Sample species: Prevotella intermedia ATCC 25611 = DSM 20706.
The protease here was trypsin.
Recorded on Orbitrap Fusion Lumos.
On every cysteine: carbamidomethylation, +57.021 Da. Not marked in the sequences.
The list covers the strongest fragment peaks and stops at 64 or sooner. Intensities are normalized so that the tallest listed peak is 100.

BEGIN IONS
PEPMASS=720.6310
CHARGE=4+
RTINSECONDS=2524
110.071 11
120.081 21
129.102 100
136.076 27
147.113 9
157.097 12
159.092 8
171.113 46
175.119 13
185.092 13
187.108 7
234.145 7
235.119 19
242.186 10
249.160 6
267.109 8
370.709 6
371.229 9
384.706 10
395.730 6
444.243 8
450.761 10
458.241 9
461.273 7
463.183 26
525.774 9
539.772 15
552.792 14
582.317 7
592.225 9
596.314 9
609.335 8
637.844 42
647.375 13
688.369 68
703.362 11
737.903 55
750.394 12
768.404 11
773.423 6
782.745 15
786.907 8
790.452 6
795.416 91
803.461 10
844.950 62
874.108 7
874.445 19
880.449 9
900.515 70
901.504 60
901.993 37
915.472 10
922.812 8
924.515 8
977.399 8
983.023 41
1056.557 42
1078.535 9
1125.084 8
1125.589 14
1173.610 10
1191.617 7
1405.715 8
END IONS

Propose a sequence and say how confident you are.
LKEYPHFYLVDVTGLNAEATSSLRR
Certainty: near certain
Also possible: none

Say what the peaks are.
* 110.071 = imm. H
* 120.081 = imm. F
* 136.076 = imm. Y
* 171.113 = internal GL
* 175.119 = y1
* 235.119 = internal PH
* 242.186 = b2
* 371.229 = b3
* 384.706 = b6^2
* 395.730 = y7^2
* 458.241 = b7^2
* 539.772 = b8^2
* 552.792 = y10^2
* 596.314 = b9^2
* 609.335 = y11^2
* 637.844 = y12^2
* 688.369 = y13^2
* 703.362 = b11^2
* 737.903 = y14^2
* 750.394 = y20^3
* 768.404 = b6
* 773.423 = y7-17
* 782.745 = y21^3
* 786.907 = y15-17^2
* 790.452 = y7
* 795.416 = y15^2
* 844.950 = y16^2
* 915.472 = b7
* 922.812 = y24^3
* 983.023 = y18^2
* 1056.557 = y19^2
* 1078.535 = b8
* 1125.084 = y20^2
* 1125.589 = y20^2 isotope
* 1173.610 = y21^2
* 1191.617 = b9
* 1405.715 = b11

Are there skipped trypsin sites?
No cut occurred after K2 and R24, so the count is 2.

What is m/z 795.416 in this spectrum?
Ion y15^2 is the peak at m/z 795.416: the last 15 residues (DVTGLNAEATSSLRR), charge 2+.

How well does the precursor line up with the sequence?
Theory gives m/z 720.6317; the error is then -1.0 ppm.

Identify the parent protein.
Large ribosomal subunit protein uL10 (CLI71_05940, A0A1P8JJN0), residues 17 to 41 (not unique: other genes encoding it, 2).